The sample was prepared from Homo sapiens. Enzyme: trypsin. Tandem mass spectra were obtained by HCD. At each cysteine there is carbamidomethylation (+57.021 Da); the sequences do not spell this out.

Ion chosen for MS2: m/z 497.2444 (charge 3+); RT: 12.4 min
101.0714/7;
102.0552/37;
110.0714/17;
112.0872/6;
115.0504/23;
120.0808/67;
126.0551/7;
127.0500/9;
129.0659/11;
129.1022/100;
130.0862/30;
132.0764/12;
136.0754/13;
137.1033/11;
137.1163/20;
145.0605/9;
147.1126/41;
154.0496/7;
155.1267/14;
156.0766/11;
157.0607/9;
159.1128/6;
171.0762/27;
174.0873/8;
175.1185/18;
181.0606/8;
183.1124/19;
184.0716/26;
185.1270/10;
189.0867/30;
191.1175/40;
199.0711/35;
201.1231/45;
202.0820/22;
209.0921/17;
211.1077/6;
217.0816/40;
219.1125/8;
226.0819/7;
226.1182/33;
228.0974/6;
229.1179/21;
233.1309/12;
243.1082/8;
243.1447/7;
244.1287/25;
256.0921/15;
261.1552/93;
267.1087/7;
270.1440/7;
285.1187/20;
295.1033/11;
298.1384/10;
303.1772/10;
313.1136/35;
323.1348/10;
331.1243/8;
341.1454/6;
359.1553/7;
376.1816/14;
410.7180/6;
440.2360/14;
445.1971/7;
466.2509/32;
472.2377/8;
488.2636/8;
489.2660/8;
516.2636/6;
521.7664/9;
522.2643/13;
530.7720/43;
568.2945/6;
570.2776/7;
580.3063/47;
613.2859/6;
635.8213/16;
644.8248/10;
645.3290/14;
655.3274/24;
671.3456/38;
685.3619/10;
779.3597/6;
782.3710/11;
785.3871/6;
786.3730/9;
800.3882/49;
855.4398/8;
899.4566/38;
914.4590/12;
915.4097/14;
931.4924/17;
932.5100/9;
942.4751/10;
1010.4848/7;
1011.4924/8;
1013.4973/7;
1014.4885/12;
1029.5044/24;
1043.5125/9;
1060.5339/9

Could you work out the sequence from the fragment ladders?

The 3+ precursor at m/z 497.2444 corresponds to a neutral mass of 1488.711 Da.

y ladder as read from the C-terminus, with water plus a proton (19.018) as the base:
y1 147.1126: +128.0948 = K
y2 261.1552: +114.0426 = N
y3 376.1816: +115.0264 = D
y4 489.2660: +113.0844 = L/I
y? 931.4924: +442.2264 = an unread stretch
y? 1060.5339: +129.0415 = E
Mass difference, last y ion to MH+: 429.18 = an unread stretch

b series | from N-terminus | start H+ (1.007):
b? 115.0504: +114.0431 = possibly N, or G + G
b? 202.0820: +87.0316 = S
b? 331.1243: +129.0423 = E

The complement of y 1060.5339 lies 99.07 from b 331.1243: V

These steps get as far as <gap 114.0431>SEVE<gap 442.2264>LDNK, leaving the gaps open. I and L are not distinguished.

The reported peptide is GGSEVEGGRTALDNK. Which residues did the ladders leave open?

GG accounts for the 114.0431 gap (calc. 114.043).
GGRTA accounts for the 442.2264 gap (calc. 442.229).
Peptide mass: 1488.717 Da (calculated).

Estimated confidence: confident, 99%
Annotated peaks: 129.1022: y1-18, 261.1552: y2, 580.3063: y11^2, 530.7720: y10^2, 147.1126: y1, 102.0552: imm. E, 313.1136: b4-18, 466.2509: y9^2, 130.0862: y1-17, 184.0716: b3-18, 244.1287: y2-17, 115.0504: b2, 202.0820: b3, 931.4924: y9, 635.8213: y12-18^2, 376.1816: y3, 645.3290: y12^2+i, 522.2643: y10-17^2, 914.4590: y9-17, 644.8248: y12^2, 1060.5339: y10, 1043.5125: y10-17, 521.7664: y10-18^2, 472.2377: y4-17, 489.2660: y4, 331.1243: b4, 174.0873: a3, 359.1553: y3-17, 243.1447: y2-18, 112.0872: imm. R-17